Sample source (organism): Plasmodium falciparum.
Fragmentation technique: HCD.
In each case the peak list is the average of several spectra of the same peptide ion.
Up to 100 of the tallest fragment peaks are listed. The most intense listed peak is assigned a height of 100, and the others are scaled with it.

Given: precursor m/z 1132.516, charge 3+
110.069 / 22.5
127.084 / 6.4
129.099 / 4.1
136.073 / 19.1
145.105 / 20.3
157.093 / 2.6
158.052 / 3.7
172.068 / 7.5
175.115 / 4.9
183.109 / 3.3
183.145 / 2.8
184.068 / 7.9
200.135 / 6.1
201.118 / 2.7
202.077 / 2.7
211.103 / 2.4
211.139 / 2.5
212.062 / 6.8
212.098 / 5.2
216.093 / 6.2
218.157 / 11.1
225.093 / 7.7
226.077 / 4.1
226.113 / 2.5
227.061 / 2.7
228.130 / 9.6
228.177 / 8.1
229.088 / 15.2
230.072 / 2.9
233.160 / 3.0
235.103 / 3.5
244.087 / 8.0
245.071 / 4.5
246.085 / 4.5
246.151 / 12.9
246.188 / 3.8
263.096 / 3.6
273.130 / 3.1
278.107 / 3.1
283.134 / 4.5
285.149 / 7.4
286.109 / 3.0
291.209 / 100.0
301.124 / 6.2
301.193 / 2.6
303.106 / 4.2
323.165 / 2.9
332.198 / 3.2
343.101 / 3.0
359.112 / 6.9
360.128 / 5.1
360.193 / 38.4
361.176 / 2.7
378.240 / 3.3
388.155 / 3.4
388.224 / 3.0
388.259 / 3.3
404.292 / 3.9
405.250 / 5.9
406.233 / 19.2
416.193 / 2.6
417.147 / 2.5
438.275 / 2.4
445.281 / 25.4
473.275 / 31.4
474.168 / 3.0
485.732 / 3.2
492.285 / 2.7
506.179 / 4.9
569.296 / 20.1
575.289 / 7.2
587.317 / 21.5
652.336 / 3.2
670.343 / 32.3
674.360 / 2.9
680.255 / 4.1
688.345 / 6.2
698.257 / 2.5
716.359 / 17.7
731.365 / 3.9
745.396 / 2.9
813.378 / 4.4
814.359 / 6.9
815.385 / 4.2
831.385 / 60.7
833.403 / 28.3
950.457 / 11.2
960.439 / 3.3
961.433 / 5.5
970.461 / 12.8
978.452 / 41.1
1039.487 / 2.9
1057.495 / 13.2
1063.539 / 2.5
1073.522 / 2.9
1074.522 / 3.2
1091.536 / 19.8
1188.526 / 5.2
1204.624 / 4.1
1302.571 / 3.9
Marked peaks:
291.21 → y1+ +K(itraq4)
406.23 → y2+ +D
569.30 → y3+ +Y
285.15 → y3++
670.34 → y4+ +T
833.40 → y5+ +Y
970.46 → y6+ +H
485.73 → y6++
1057.50 → y7+ +S
1188.53 → y8+ +M
1302.57 → y9+ +N
246.15 → b1+ +(itraq4)-T
360.19 → b2+ +N
473.28 → b3+ +I
587.32 → b4+ +N
716.36 → b5+ +E
831.39 → b6+ +D
978.45 → b7+ +F
1091.54 → b8+ +I
1204.62 → b9+ +I
388.22 → y2-H2O+
652.34 → y4-H2O+
815.39 → y5-H2O+
1039.49 → y7-H2O+
813.38 → b6-H2O+
814.36 → b6-NH3+
960.44 → b7-H2O+
961.43 → b7-NH3+
1073.52 → b8-H2O+
1074.52 → b8-NH3+
218.16 → a1+
332.20 → a2+
445.28 → a3+
950.46 → a7+
1063.54 → a8+
172.07 → int. NG
200.14 → int. NI-CO
216.09 → int. NE-CO
225.09 → int. SH
226.08 → int. NE-H2O
227.06 → int. ED-H2O
228.13 → int. NI
229.09 → int. NN
235.10 → int. DF-CO
244.09 → int. NE
245.07 → int. ED
246.09 → int. MN
263.10 → int. DF
273.13 → int. HY-CO
301.12 → int. HY
303.11 → int. NGM
359.11 → int. NED
360.13 → int. MNN
388.16 → int. SHY
416.19 → int. INGM
417.15 → int. NGMN
474.17 → int. NNMN
506.18 → int. NEDF
110.07 → imm H
136.07 → imm Y
145.11 → whole tag
Proposed sequence: (itraq4)-TNINEDFIINGMNNMNNNMSHYTYDK(itraq4)
Conf.: 99%
Formula: C138[13C]6H219N39[15N]2O48S3
Monoisotopic mass: 3394.5260 Da
Matched intensity: 84%